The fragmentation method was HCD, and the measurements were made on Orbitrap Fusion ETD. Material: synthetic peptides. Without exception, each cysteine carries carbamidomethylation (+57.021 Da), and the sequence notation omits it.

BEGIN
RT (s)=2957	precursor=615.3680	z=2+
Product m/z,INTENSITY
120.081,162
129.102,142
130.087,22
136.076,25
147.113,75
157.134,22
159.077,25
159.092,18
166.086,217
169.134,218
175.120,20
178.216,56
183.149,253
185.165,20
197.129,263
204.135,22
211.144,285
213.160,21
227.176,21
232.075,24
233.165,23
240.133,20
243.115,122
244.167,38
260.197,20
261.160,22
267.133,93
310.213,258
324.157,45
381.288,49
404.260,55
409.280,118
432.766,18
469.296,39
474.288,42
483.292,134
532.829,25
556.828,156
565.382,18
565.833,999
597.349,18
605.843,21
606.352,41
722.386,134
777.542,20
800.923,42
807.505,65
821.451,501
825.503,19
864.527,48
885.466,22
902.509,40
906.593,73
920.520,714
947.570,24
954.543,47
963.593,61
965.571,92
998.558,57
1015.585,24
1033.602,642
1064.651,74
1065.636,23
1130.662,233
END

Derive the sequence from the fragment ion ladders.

Precursor m/z 615.3680, charge 2+, neutral mass 1228.721 Da.

y series from the C-terminal end, starting value H2O + H+ (19.018):
y1 166.086: +147.068 = F
y2 267.133: +101.047 = T
y3 324.157: +57.024 = G
y(n) 722.386: +398.229 = a gap that this step does not resolve
y(n) 821.451: +99.065 = V
y(n) 920.520: +99.069 = V
y(n) 1033.602: +113.082 = L/I
y(n) 1130.662: +97.060 = P
Taking the last y ion from MH+ leaves 99.07 = V

b ions: N-terminus first, starting mass one proton (1.007):
b2 197.129: +196.122 = a gap that may be P + V (this step gives no order)
b3 310.213: +113.084 = L/I
b4 409.280: +99.067 = V
b(n) 777.542: +368.262 = a gap that this step does not resolve
b(n) 906.593: +129.051 = E
b(n) 1064.651: +158.058 = a gap that may be A + S, or G + T (this step gives no order)
From: last b ion; to: whole peptide (MH+ - H2O); difference: 147.07 = F

From b 777.542, y 722.386 and the neutral mass: 269.19 = a gap that may be L/I + R (this step gives no order)

These singly charged ions give only part of the sequence: VPLVV[269.19]EGTF. L stands for leucine or isoleucine, which have the same mass.

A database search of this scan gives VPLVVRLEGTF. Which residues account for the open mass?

269.19: RL, 269.185 by calculation
The whole peptide comes to 1228.718 Da, against 1228.721 measured.

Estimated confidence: 0.99
Peak assignments:
immonium F	120.081
internal GT	159.077
y1	166.086
a2	169.134
internal PL-CO	183.149
internal LV-CO	185.165
b2	197.129
internal PL	211.144
internal LV	213.160
y2	267.133
b3	310.213
y3	324.157
a4	381.288
b4	409.280
b10^2	532.829
y10-H2O^2	556.828
internal PLVVR	565.382
y10^2	565.833
p-H2O^2	606.352
y6	722.386
b7	777.542
y7	821.451
y8-H2O	902.509
b8	906.593
y8	920.520
b9	963.593
y9-H2O	1015.585
y9	1033.602
b10	1064.651
b10 M+1	1065.636
y10	1130.662